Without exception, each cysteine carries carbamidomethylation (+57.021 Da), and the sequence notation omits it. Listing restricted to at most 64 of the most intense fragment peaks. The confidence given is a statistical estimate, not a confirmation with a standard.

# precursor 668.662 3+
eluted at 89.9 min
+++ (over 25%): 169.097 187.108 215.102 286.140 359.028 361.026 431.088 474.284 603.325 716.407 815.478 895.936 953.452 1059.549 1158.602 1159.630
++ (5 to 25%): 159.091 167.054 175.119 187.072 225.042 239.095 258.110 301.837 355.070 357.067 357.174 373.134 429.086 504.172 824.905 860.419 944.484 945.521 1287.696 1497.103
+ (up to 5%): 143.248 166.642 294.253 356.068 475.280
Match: VDAADMDKVDEVIEWLR
Est. probability: 99%
Modified residues: none | Chemical formula: C87H138N22O30S | Monoisotopic mass: 2002.9670 Da | Cleavages seen: 10 of 16 | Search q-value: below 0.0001 | Taxon: Sordaria macrospora | Observed mass: 2002.964 Da | Order not fixed by the main ion series: V1-D2, D5-K8, D10-E11, W15-L16
Marked peaks:
159.091  imm. W
175.119  y1
187.072  int(DA)
187.108  a2
215.102  b2
258.110  int(DAA)
286.140  b3
357.174  b4
373.134  int(DAAD)
474.284  y3
603.325  y4
716.407  y5
815.478  y6
1059.549  y8
1158.602  y9

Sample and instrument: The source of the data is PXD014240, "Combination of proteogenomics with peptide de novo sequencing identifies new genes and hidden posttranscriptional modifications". Organism: Sordaria macrospora. The sample: strain: R19027 (wild type); genotype: wild type; genome: PRJNA391581; material: mycelium; time: 7 days; medium: BMM liquid medium; method: trypsin digestion, pH 8. The digesting enzyme was trypsin.